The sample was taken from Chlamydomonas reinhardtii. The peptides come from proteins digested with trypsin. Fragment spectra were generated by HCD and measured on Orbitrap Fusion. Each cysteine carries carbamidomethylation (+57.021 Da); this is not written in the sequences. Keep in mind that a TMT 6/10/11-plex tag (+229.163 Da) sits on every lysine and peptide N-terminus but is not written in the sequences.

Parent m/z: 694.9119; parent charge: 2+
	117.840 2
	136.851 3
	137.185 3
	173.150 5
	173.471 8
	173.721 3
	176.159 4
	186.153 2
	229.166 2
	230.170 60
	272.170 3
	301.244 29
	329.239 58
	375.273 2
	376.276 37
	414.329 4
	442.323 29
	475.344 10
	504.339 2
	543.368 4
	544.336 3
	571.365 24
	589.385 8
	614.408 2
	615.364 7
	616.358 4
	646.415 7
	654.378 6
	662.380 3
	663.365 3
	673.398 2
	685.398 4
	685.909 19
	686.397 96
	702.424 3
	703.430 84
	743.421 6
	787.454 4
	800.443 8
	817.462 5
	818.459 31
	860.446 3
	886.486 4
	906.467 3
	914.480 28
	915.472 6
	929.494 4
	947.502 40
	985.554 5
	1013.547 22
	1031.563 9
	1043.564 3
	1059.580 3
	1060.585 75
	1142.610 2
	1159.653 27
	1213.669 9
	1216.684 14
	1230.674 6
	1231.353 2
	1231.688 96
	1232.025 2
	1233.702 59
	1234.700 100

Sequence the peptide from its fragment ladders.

The uncharged mass of the precursor at m/z 694.9119 (2+) is 1387.809 Da.

y series, C-terminal residue first, counted from water plus a proton (19.018):
y1 376.276: +357.258 = K(+229.16)
y2 475.344: +99.068 = V
y3 589.385: +114.041 = N
y4 646.415: +57.030 = G
y5 703.430: +57.015 = G
y6 818.459: +115.029 = D
y7 947.502: +129.043 = E
y8 1060.585: +113.083 = L/I
Delta mass, final y ion to intact peptide (MH+): 328.23 = V with the terminal +229.16

b series read N-terminus first; origin at a proton (1.007):
b1 329.239: +328.232 = V with the terminal +229.16
b2 442.323: +113.084 = L/I
b3 571.365: +129.042 = E
b4 686.397: +115.032 = D
b5 743.421: +57.024 = G
b6 800.443: +57.022 = G
b7 914.480: +114.037 = N
b8 1013.547: +99.067 = V
End of the b ladder to MH+ - H2O: 357.26 = K(+229.16)

Sequence matched: VIEDGGNVK (theoretical mass 1387.808 Da). Caveat: nothing in these steps tells L from I.

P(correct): 0.99
Peak annotations:
376.276  y(1)
475.344  y(2)
589.385  y(3)
646.415  y(4)
703.430  y(5)
818.459  y(6)
947.502  y(7)
1060.585  y(8)
329.239  b(1)
442.323  b(2)
571.365  b(3)
686.397  b(4)
743.421  b(5)
800.443  b(6)
914.480  b(7)
1013.547  b(8)
929.494  y(7)-H2O
1043.564  y(8)-NH3
301.244  a(1)
414.329  a(2)
543.368  a(3)
886.486  a(7)
985.554  a(8)
685.909  precursor-H2O^2
230.170  whole tag